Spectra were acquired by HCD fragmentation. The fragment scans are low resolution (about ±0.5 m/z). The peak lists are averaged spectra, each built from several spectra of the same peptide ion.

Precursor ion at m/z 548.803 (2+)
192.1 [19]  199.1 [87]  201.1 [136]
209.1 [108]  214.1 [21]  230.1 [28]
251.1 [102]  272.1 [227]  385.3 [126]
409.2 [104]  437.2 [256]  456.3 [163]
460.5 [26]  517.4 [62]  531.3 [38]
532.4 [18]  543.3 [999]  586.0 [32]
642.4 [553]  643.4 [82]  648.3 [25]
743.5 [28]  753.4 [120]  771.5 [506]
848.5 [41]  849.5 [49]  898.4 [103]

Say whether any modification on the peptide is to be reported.
None to report.

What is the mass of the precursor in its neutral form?
In daltons, 1095.591, from (m/z − 1.00728) × 2.

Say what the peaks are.
543.3: y5; 642.4: y6; 771.5: y7; 437.2: b4-18; 272.1: y2; 456.3: y4; 385.3: y3; 753.4: y7-18; 209.1: b2-18; 199.1: a2; 643.4: y6 13C

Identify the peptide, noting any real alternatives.
* EPVEVSALPR, probability 0.99

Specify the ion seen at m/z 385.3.
m/z: 385.3 | Ion: y3 | Description: the last 3 residues (LPR), charge 1+